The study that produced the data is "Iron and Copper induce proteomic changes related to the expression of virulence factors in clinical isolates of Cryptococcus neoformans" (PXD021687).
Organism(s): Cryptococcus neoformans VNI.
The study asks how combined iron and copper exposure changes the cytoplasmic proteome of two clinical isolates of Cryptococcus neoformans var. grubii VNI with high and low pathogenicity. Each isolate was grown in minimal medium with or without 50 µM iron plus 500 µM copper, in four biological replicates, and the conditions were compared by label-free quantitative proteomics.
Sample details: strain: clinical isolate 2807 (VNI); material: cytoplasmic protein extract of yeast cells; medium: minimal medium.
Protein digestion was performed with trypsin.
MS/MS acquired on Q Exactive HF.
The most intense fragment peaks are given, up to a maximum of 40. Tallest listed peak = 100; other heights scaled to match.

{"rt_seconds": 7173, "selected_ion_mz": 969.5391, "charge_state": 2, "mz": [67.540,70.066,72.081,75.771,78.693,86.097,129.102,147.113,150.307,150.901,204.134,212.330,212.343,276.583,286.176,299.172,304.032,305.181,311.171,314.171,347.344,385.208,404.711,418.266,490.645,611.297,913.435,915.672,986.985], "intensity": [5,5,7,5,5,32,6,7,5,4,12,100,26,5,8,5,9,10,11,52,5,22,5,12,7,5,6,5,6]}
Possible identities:
- [+42.0106]-SAIAPVNPKPFLQDLTGK	0.90
Monoisotopic mass: 1937.0622 Da; Precursor error: +0.7 ppm; Share of listed intensity explained: 47%; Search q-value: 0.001; Source protein: Sm protein F (CNAG_01198, J9VTB9); Organism: Cryptococcus neoformans; Observed mass: 1937.064 Da
Annotated peaks: imm P 70.066, imm V 72.081, imm L/I 86.097, y1-H2O 129.102, y1 147.113, y2 204.134, a3 286.176, y3 305.181, int PVN 311.171, b3 314.171, b4 385.208, y4 418.266